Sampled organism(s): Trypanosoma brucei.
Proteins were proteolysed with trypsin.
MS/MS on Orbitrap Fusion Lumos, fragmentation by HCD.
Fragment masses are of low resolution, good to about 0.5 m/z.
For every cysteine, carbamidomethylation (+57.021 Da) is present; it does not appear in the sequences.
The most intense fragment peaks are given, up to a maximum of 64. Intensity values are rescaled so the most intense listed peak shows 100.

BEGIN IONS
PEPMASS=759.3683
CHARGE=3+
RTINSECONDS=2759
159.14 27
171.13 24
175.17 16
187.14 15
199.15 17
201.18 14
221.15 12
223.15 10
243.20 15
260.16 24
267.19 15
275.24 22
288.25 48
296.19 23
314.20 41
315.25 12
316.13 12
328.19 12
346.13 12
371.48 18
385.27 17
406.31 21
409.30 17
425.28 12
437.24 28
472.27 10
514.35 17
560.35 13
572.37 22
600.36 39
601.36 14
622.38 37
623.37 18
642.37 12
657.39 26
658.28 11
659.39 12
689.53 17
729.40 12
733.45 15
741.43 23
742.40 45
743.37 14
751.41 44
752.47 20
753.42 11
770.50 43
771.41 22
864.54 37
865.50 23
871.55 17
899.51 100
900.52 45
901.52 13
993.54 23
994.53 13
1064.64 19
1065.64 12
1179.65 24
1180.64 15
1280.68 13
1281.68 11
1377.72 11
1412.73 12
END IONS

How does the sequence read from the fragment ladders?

Precursor (3+) at m/z 759.3683: neutral mass 2275.083 Da.

y series | from C-terminus | start H2O + H+ (19.018):
y2 275.24: +256.22 = a mass that would fit K/Q + K/Q
y3 406.31: +131.07 = M
y5 622.38: +216.07 = a gap that could be D + T, or E + S
y6 751.41: +129.03 = E
y7 864.54: +113.13 = L/I
y8 993.54: +129.00 = E
y9 1064.64: +71.10 = A
y10 1179.65: +115.01 = D
y11 1280.68: +101.03 = T
y12 1377.72: +97.04 = P
Between the last y ion and the whole peptide (MH+): 898.37 = a stretch that the mass alone does not identify

b series, N-terminal residue first, counted from a proton (1.007):
b2 171.13: +170.12 = a gap that could be A + V, or G + L/I
b4 437.24: +266.11 = a gap that could be E + H
b5 600.36: +163.12 = Y
b6 657.39: +57.03 = G
b7 770.50: +113.11 = L/I
b8 899.51: +129.01 = E
b? 1412.73: +513.22 = a stretch that the mass alone does not identify

That gives <170.12><266.11>YGLEPTDAELE<216.07>M<256.22>; these steps do not settle the rest. Each L may be isoleucine.

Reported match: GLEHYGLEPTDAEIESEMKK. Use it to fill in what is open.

Gap 170.12 -> GL (170.106)
Gap 266.11 -> EH (266.102)
Gap 216.07 -> SE (216.075)
Gap 256.22 -> KK (256.190)
Peptide mass: 2275.068 Da (calculated).

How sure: 99%
Explained peaks: 275.24 (y2) | 406.31 (y3) | 622.38 (y5) | 751.41 (y6) | 864.54 (y7) | 993.54 (y8) | 1064.64 (y9) | 1179.65 (y10) | 1280.68 (y11) | 1377.72 (y12) | 689.53 (y12 2+) | 171.13 (b2) | 437.24 (b4) | 600.36 (b5) | 657.39 (b6) | 770.50 (b7) | 899.51 (b8) | 642.37 (b12 2+) | 1412.73 (b13) | 871.55 (b16 2+) | 733.45 (y6-H2O) | 409.30 (a4) | 572.37 (a5) | 742.40 (a7) | 601.36 (b5 iso1) | 623.37 (y5 iso1) | 658.28 (b6 iso1) | 771.41 (b7 iso1) | 865.50 (y7 iso1) | 900.52 (b8 iso1) | 994.53 (y8 iso1) | 1180.64 (y10 iso1) | 1281.68 (y11 iso1)